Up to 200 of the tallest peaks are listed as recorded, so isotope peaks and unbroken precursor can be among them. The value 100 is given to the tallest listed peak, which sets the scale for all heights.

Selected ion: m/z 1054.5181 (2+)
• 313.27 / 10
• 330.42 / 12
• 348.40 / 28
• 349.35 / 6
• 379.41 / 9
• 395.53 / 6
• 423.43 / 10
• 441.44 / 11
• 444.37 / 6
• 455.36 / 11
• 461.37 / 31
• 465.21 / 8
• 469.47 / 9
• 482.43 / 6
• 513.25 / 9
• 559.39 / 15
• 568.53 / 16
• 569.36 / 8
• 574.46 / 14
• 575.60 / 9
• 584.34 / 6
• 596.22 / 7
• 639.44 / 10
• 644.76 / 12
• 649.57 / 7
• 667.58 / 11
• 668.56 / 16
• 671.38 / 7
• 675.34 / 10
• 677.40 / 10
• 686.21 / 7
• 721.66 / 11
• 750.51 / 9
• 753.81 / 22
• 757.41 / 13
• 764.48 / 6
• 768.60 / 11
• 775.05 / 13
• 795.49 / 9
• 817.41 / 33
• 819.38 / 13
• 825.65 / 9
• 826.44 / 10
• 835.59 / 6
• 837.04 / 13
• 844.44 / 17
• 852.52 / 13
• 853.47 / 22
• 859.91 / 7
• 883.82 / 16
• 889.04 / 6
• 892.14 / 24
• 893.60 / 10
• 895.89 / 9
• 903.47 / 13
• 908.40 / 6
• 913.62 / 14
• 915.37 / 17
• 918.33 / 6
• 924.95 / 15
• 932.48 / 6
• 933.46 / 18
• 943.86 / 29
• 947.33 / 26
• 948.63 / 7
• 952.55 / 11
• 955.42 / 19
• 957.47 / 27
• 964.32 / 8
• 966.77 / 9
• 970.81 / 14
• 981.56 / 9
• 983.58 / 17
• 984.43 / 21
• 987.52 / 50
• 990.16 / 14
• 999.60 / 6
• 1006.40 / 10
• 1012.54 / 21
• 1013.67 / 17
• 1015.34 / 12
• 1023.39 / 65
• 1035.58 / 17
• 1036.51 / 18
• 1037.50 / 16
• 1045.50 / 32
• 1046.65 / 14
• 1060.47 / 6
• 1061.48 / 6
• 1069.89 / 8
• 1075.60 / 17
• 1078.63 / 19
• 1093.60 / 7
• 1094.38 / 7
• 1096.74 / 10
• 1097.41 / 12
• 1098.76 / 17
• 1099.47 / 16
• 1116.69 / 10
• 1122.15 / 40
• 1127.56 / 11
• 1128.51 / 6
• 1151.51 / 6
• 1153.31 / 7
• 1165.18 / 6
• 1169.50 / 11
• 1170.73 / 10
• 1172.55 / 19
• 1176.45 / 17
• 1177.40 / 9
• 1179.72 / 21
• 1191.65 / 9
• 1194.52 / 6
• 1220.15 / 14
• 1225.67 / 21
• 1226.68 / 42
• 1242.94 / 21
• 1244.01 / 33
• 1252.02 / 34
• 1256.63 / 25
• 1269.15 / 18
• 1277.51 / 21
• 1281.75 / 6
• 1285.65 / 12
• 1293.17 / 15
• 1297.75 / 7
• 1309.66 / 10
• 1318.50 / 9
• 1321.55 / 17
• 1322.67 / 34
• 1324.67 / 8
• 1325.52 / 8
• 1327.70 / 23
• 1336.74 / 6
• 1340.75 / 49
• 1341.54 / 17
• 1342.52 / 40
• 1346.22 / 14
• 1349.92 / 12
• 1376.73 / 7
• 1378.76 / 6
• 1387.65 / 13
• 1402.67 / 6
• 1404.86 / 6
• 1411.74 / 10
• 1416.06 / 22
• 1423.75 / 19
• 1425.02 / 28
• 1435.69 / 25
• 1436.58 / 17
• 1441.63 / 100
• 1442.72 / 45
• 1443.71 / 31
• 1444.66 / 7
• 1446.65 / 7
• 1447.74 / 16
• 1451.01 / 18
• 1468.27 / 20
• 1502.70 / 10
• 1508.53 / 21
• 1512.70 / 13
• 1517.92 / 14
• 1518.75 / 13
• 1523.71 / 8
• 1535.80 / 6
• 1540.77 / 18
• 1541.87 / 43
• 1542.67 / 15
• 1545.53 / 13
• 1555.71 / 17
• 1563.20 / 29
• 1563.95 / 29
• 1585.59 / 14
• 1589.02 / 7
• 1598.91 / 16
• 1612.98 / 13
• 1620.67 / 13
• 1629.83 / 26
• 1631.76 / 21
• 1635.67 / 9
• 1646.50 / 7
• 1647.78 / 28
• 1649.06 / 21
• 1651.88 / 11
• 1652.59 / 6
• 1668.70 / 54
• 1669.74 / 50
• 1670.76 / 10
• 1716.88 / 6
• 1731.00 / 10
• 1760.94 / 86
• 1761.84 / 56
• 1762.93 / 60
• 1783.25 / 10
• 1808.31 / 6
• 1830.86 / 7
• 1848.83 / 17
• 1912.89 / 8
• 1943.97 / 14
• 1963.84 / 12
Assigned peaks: 348.40 (y_3); 444.37 (y_4-NH3); 461.37 (y_4); 568.53 (b_6); 569.36 (b_6+i); 574.46 (y_5); 639.44 (a_7); 649.57 (b_7-H2O); 667.58 (b_7); 721.66 (y_6 or y_12^2); 750.51 (b_8-H2O); 768.60 (b_8); 852.52 (y_7); 981.56 (y_8); 1012.54 (b_10); 1013.67 (b_10+i); 1045.50 (parent-H2O^2); 1096.74 (y_9); 1127.56 (b_11); 1128.51 (b_11+i); 1225.67 (y_10); 1256.63 (b_12); 1340.75 (y_11); 1387.65 (b_13); 1441.63 (y_12); 1442.72 (y_12+i); 1523.71 (y_13-NH3); 1540.77 (y_13); 1629.83 (b_15-H2O); 1647.78 (b_15); 1668.70 (y_14); 1669.74 (y_14+i); 1760.94 (b_16); 1761.84 (b_16+i); 1830.86 (b_17-NH3); 1943.97 (b_18-H2O)
Sequences that fit:
1. VVGAIQVTDEDEMM(+15.99)LISNK (0.70)
2. VVGAIQVTDEDEM(+15.99)MLISNK (0.30)
Too few site-determining ions to place the modification firmly.
Precursor neutral mass: 2107.022 Da

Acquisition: The study covers Bathymodiolus thermophilus and Bathymodiolus azoricus. The sample: material: gill tissue. Proteins were cut into peptides with trypsin. Fragment m/z values are accurate only to about 0.5.